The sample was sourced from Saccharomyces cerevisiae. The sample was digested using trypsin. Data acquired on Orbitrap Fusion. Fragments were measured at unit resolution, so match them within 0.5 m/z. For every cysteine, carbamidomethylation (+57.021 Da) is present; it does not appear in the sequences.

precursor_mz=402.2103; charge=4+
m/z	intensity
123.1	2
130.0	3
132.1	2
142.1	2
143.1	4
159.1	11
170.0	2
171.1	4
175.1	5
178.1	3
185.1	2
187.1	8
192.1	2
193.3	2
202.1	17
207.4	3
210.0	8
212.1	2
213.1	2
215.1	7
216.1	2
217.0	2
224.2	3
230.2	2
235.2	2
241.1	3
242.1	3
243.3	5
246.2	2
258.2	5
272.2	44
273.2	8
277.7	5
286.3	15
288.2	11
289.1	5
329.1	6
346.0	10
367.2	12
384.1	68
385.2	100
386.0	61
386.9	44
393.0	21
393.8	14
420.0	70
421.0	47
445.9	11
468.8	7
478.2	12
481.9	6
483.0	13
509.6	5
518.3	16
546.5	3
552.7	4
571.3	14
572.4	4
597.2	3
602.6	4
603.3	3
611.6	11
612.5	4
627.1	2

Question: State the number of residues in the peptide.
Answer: It contains 14 residues.

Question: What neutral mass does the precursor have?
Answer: It comes to 1604.812 Da, via (m/z − 1.00728) × 4.

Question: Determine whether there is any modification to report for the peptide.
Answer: No.

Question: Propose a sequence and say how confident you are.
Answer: LKNSKSQEDISNSR
Assignment confidence: high, 95%
Lower-ranked matches: none

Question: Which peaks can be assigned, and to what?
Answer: 175.1 y(1), 242.1 b(2), 286.3 b(5)++, 478.2 b(13)+++, 518.3 y(9)++, 571.3 b(5)